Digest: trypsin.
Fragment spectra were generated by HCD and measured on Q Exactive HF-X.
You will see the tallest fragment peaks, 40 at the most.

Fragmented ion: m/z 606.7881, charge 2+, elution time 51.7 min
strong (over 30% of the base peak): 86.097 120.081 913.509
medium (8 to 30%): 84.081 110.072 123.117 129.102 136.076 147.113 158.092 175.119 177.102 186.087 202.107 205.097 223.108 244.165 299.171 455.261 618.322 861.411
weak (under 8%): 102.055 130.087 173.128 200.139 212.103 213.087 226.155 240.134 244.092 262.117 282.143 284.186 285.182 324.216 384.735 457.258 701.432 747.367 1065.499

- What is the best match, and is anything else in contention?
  {"FGFNEYPNPK": "99%"}

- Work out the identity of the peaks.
  147.113 [y1], 244.165 [y2], 455.261 [y4], 618.322 [y5], 747.367 [y6], 861.411 [y7], 1065.499 [y9], 205.097 [b2], 129.102 [y1-H2O], 130.087 [y1-NH3], 226.155 [y2-H2O], 177.102 [a2], 212.103 [internal-PN], 244.092 [internal-NE], 262.117 [internal-FN], 84.081 [K-NH3 immonium], 102.055 [E immonium], 120.081 [F immonium], 136.076 [Y immonium]

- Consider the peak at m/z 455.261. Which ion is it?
  m/z 455.261, ion y4, the last 4 residues (PNPK), charge 1+.

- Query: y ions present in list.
  y1, y2, y4, y5, y6, y7 and y9.